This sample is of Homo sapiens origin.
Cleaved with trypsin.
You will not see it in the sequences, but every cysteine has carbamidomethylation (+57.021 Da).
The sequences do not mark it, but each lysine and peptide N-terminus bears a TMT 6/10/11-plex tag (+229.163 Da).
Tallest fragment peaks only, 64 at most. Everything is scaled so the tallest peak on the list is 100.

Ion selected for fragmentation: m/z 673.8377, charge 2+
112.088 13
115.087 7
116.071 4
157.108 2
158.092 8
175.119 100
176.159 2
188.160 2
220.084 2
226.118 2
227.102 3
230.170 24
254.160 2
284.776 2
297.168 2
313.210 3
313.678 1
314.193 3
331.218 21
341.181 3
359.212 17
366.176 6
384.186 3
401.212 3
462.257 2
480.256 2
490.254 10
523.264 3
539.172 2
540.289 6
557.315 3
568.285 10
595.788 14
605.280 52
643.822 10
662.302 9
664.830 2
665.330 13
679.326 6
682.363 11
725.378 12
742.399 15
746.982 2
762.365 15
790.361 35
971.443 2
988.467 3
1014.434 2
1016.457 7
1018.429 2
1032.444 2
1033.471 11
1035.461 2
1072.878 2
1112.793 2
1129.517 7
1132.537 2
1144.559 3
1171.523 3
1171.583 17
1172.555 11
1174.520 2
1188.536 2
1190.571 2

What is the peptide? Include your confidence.
EMDGQPERR
Conf.: near certain

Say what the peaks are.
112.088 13 imm(R-NH3)
115.087 7 none
116.071 4 none
157.108 2 y1-H2O
158.092 8 y1-NH3
175.119 100 y1
176.159 2 none
188.160 2 none
220.084 2 none
226.118 2 int QP
227.102 3 int PE
230.170 24 intact tag
254.160 2 none
284.776 2 none
297.168 2 none
313.210 3 y2-H2O
313.678 1 none
314.193 3 y2-NH3
331.218 21 y2
341.181 3 none
359.212 17 b1
366.176 6 none
384.186 3 none
401.212 3 none
462.257 2 a2
480.256 2 none
490.254 10 b2
523.264 3 none
539.172 2 none
540.289 6 y4-NH3
557.315 3 y4
568.285 10 none
595.788 14 none
605.280 52 b3
643.822 10 none
662.302 9 b4
664.830 2 precursor-H2O²⁺
665.330 13 precursor-NH3²⁺
679.326 6 none
682.363 11 none
725.378 12 none
742.399 15 y6
746.982 2 none
762.365 15 a5
790.361 35 b5
971.443 2 y8-NH3
988.467 3 y8
1014.434 2 none
1016.457 7 b7
1018.429 2 none
1032.444 2 none
1033.471 11 none
1035.461 2 none
1072.878 2 none
1112.793 2 none
1129.517 7 none
1132.537 2 none
1144.559 3 a8
1171.523 3 none
1171.583 17 none
1172.555 11 b8
1174.520 2 none
1188.536 2 none
1190.571 2 none

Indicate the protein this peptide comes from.
Tyrosine-protein kinase ABL1 (ABL1, P00519), residues 623 to 631.